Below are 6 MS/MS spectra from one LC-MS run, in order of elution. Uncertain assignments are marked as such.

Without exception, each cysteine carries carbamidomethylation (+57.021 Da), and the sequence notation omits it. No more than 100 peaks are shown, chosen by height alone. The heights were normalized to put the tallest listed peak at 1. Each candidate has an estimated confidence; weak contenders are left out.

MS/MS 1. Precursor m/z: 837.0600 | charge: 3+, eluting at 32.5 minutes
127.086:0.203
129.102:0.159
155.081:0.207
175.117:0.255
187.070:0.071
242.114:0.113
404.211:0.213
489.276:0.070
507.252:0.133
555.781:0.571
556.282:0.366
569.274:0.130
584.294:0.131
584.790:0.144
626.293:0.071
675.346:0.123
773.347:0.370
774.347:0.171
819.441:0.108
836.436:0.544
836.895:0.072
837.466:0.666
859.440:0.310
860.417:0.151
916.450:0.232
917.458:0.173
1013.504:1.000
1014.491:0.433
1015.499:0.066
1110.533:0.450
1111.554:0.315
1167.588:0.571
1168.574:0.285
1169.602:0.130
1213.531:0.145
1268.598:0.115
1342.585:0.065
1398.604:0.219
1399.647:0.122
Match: GETGNKGEPGSAGAQGPPGPSGEEGKR as its M+1 isotope (moderate); GETGNKGEPGSAGAQ(+0.98)GPPGPSGEEGKR (very low)
Protein: Collagen alpha-2(I) chain (Col1a2, P02466); Protein's organism: Rattus norvegicus
Annotated peaks for the leading candidate: 127.086 internal-PG-CO, 155.081 internal-PG, 175.117 y1, 187.070 b2, 242.114 internal-PGS, 489.276 y4, 507.252 y10++, 555.781 y11++, 556.282 y11++ 13C, 569.274 b6-H2O, 584.294 y12++, 584.790 y12++ 13C, 626.293 b7-H2O, 675.346 y6, 773.347 b8, 774.347 b8 13C, 859.440 y8, 916.450 y9, 917.458 y9 13C, 1013.504 y10, 1110.533 y11, 1167.588 y12, 1213.531 b14, 1398.604 b16

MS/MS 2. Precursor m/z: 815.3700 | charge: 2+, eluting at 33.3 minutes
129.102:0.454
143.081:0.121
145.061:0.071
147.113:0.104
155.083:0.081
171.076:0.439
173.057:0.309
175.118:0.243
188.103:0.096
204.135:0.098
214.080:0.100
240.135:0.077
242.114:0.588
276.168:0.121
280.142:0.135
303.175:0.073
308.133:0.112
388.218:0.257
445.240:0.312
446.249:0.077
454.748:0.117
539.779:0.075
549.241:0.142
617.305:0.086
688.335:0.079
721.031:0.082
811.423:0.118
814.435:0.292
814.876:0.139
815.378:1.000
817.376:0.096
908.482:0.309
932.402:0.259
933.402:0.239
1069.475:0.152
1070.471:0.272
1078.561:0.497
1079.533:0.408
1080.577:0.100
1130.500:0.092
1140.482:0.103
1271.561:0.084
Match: ASTLDAHDEAGGAEQR as its M+2 isotope (very high)
Bonds covered: 8 of 15; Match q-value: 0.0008; Protein: Serine/threonine-protein phosphatase 4 regulatory subunit 1 (Ppp4r1, Q8VI02); Protein's organism: Rattus norvegicus
Annotated peaks: 175.118 y1, 242.114 b3-H2O, 303.175 y2, 617.305 y6, 688.335 y7, 817.376 y8, 932.402 y9, 933.402 y9 13C, 1069.475 y10, 1070.471 y10 13C, 1140.482 y11

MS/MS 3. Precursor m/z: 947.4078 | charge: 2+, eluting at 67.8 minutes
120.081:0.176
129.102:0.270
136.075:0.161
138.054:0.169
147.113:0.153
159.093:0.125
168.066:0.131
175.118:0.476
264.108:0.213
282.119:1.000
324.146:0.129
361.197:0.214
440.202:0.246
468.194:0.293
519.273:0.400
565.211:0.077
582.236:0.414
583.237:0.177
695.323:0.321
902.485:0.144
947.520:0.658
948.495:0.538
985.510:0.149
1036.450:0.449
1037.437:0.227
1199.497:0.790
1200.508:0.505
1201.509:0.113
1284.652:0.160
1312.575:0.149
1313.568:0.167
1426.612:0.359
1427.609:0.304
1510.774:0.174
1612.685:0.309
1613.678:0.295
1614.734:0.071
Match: SGHWNIYGSEEDLCAR (high)
Precursor mass error: -5.3 ppm; Bonds covered: 7 of 15; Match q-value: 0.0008; Protein: C-type mannose receptor 2 (Mrc2, Q4TU93); Protein's organism: Rattus norvegicus
Annotated peaks: 136.075 imm. Y, 159.093 imm. W, 175.118 y1, 264.108 b3-H2O, 282.119 b3, 324.146 internal-HW, 440.202 a4, 468.194 b4, 519.273 y4, 565.211 b5-NH3, 582.236 b5, 583.237 b5 13C, 695.323 b6, 1036.450 y9, 1199.497 y10, 1200.508 y10 13C, 1201.509 y10 13C2, 1312.575 y11, 1313.568 y11 13C, 1426.612 y12, 1427.609 y12 13C, 1612.685 y13, 1613.678 y13 13C

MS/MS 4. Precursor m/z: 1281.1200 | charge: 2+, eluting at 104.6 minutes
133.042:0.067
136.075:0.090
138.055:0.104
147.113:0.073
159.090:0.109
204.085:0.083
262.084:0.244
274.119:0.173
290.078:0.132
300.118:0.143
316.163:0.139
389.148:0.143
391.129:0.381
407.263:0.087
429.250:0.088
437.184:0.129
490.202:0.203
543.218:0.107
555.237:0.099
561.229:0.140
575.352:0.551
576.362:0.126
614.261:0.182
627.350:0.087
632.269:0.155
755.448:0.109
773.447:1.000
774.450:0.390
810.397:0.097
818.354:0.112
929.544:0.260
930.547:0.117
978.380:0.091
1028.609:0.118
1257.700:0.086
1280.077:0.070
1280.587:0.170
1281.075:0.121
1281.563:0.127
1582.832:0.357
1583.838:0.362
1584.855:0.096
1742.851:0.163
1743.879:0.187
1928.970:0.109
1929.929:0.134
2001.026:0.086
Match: TCEVAAWCPVENDVGVPTPAFLK as its M+1 isotope (very high)
Bonds covered: 14 of 22; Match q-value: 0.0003; Protein: P2X purinoceptor 4 (P2rx4, P51577); Protein's organism: Rattus norvegicus
Annotated peaks: 133.042 imm. C(cam), 147.113 y1, 159.090 imm. W, 262.084 b2, 290.078 internal-CE, 316.163 internal-PAF, 389.148 internal-CEV, 391.129 b3, 407.263 y3, 429.250 internal-PAFL, 490.202 b4, 543.218 b5-H2O, 555.237 internal-PVEND, 561.229 b5, 575.352 y5, 614.261 b6-H2O, 627.350 internal-PTPAFL, 632.269 b6, 755.448 y7-H2O, 773.447 y7, 774.450 y7 13C, 818.354 b7, 929.544 y9, 930.547 y9 13C, 978.380 b8, 1028.609 y10, 1257.700 y12, 1582.832 y15, 1583.838 y15 13C, 1584.855 y15 13C2, 1742.851 y16, 1928.970 y17

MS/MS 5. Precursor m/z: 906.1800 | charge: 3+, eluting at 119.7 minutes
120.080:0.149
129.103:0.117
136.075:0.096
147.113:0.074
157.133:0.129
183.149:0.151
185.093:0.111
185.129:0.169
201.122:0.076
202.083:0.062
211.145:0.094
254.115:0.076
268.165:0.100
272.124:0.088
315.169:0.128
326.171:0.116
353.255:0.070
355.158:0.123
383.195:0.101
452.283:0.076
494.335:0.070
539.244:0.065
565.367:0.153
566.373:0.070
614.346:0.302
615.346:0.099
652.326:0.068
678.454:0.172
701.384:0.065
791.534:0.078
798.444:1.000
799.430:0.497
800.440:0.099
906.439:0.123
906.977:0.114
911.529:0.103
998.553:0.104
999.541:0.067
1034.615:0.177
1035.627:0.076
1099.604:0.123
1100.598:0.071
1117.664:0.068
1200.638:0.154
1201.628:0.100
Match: AILGPILLDQPLDGVTTSLPSPEQLK as its M+1 isotope (very high)
Bonds covered: 14 of 25; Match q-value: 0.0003; Protein: 1-phosphatidylinositol 4,5-bisphosphate phosphodiesterase delta-1 (Plcd1, P10688); Protein's organism: Rattus norvegicus
Annotated peaks: 129.103 y1-H2O, 147.113 y1, 157.133 a2, 183.149 internal-PI-CO, 185.093 internal-PS, 185.129 b2, 201.122 internal-VT, 211.145 internal-PI, 268.165 internal-LGP, 272.124 internal-DGV, 326.171 internal-PLD, 383.195 internal-PLDG, 452.283 b5, 539.244 internal-PSPEQ, 565.367 b6, 566.373 b6 13C, 614.346 y5, 615.346 y5 13C, 652.326 internal-PSPEQL, 678.454 b7, 701.384 y6, 791.534 b8, 798.444 y7, 911.529 y8, 998.553 y9, 1034.615 b10, 1035.627 b10 13C, 1099.604 y10, 1100.598 y10 13C, 1200.638 y11

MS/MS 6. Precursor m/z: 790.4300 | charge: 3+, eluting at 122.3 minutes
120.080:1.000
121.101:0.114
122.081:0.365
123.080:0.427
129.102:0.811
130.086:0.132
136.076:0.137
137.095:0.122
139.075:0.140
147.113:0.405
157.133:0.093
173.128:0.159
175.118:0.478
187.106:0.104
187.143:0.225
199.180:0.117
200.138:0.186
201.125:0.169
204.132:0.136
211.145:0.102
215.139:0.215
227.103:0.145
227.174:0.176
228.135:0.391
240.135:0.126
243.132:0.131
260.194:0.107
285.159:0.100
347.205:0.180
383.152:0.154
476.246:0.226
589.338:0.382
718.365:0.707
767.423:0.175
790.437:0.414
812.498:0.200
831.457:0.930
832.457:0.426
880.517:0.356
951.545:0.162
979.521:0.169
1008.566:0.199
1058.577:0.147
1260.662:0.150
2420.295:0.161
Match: KPGLEELLAGVDSNLLELEATR as its M+2 isotope (very high)
Bonds covered: 12 of 21; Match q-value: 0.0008; Protein: E3 ubiquitin-protein ligase TRIM56 (Trim56, A6J044); Protein's organism: Rattus norvegicus
Annotated peaks: 175.118 y1, 228.135 internal-AGV, 347.205 y3, 476.246 y4, 589.338 y5, 718.365 y6, 767.423 b7, 831.457 y7, 832.457 y7 13C, 880.517 b8, 951.545 b9, 1008.566 b10, 1058.577 y9, 1260.662 y11

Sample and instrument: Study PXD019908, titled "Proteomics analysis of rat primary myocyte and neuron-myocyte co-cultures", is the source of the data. The sample was obtained from Rattus norvegicus. Digested with trypsin. Spectra from Q Exactive.